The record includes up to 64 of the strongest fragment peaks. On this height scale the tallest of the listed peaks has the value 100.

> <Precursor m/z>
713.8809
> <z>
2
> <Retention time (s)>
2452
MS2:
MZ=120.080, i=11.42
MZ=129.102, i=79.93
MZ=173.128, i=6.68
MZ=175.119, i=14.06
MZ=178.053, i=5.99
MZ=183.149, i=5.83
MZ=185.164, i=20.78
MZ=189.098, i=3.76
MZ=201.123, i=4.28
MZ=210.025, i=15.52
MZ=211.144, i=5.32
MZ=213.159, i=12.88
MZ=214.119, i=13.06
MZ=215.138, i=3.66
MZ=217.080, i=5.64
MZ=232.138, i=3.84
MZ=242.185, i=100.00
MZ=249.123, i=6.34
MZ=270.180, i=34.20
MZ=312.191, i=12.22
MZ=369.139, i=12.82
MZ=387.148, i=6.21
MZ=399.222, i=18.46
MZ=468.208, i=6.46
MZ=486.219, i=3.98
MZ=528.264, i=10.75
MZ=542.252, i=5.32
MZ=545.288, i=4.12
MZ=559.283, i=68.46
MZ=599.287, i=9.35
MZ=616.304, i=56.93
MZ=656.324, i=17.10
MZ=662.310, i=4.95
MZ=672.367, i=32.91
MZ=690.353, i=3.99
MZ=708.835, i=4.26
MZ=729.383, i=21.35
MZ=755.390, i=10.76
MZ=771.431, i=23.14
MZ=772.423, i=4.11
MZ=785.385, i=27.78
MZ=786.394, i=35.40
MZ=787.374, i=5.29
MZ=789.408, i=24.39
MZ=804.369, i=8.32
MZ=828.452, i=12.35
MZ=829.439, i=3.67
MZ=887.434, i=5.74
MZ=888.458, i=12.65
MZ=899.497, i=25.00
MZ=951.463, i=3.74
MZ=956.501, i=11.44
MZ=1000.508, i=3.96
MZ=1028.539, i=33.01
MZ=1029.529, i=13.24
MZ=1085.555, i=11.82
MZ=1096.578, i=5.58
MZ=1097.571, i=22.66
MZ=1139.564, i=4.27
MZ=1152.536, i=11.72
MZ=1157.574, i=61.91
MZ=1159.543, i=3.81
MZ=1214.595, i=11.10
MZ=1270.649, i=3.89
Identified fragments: [(175.119, "y1"), (559.283, "y5"), (672.367, "y6"), (771.431, "y7"), (899.497, "y8"), (1028.539, "y9"), (1157.574, "y10"), (1270.649, "y11"), (270.180, "b2"), (399.222, "b3"), (528.264, "b4"), (656.324, "b5"), (755.390, "b6"), (542.252, "y5-NH3"), (1139.564, "y10-H2O"), (129.102, "a1"), (242.185, "a2"), (183.149, "internal-IP-CO"), (185.164, "internal-VI-CO"), (211.144, "internal-IP"), (213.159, "internal-VI"), (217.080, "internal-SE"), (369.139, "internal-EEQ-H2O"), (387.148, "internal-EEQ"), (486.219, "internal-EEQV")]
Match: [Carbamidomethyl]-VIEEQVIPASER
Probability: 0.85
Monoisotopic mass: 1425.7464 Da
Error: +0.6 ppm
Explained intensity: 59%
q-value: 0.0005
Source protein: Aldo/keto reductase (RAM_11130, A0A9R0NU85)
Protein positions: 186-197
Species: Amycolatopsis mediterranei

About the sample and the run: The analysed material came from Amycolatopsis mediterranei S699. The sample: material: cells. The enzyme used for digestion was trypsin. What were the spectra measured on? Q Exactive.